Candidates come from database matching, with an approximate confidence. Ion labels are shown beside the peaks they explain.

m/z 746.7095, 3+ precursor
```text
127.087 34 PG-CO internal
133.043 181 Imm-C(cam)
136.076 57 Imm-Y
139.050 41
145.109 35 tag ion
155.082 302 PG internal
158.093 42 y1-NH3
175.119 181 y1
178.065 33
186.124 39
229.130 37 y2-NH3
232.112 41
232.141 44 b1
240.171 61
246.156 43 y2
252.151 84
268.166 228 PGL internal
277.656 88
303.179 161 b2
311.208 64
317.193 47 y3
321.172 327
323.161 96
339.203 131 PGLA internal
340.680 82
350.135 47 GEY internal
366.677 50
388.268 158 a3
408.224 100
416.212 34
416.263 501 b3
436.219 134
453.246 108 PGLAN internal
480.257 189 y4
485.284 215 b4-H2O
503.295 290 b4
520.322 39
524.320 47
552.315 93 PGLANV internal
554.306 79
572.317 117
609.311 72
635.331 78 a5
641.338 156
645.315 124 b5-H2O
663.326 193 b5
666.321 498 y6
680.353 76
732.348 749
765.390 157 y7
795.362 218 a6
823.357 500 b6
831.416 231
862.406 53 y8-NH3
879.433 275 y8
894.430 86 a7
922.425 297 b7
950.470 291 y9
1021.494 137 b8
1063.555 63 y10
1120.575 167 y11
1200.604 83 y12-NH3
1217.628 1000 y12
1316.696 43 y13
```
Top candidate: [+144.1021]-SALSC[+57.0215]C[+57.0215]VVPGLANVGEYAAR [99%]
Chemical formula: C92[13C]3H156N27[15N]O30S2
Calculated monoisotopic mass: 2237.1055 Da
Share of listed intensity explained: 72%
Protein's organism: Mus musculus
Neutral mass: 2237.107 Da

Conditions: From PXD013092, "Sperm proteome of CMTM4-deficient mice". Sample organism: Mus musculus. The protease here was trypsin. The instrument was Q Exactive.